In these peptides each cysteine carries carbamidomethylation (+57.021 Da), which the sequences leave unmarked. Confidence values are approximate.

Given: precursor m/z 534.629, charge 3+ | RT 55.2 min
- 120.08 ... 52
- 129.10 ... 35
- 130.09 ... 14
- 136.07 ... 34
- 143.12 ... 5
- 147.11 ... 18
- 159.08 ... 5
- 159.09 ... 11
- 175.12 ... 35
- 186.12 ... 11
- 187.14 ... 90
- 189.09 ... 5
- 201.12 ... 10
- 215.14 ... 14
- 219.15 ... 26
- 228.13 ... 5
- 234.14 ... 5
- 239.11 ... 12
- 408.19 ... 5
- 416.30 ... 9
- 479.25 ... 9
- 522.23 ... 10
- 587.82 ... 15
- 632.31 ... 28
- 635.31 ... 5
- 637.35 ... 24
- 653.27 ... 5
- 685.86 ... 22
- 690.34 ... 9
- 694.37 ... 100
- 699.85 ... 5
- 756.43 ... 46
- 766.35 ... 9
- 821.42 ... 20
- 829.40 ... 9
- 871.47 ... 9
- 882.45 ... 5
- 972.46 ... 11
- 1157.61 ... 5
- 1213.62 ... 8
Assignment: TINVFRDPNEIKR (99%)
Formula: C70H116N22O21
Bonds covered: 7 of 12
From protein: DNAI2 (MEDL_60548, A0A8S3V3F2)
Residues: 129-141
Protein's organism: Mytilus edulis
Neutral mass: 1600.865 Da
Order taken from the database: T1-I2, F5-R6, P8-E10, I11-K12
Assigned peaks: 175.12 (y1); 416.30 (y3); 756.43 (y6); 871.47 (y7); 587.82 (y9(2+)); 637.35 (y10(2+)); 694.37 (y11(2+)); 215.14 (b2); 1157.61 (y9-NH3); 685.86 (y11-NH3(2+)); 187.14 (a2); 228.13 (internal IN); 120.08 (imm(F))

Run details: Taxonomy: Mytilus edulis. Conditions of this sample: material: digestive gland mitochondria; extract: phosphoprotein enrichment; treatment: normoxic control. Proteins were digested with trypsin. Run on Q Exactive.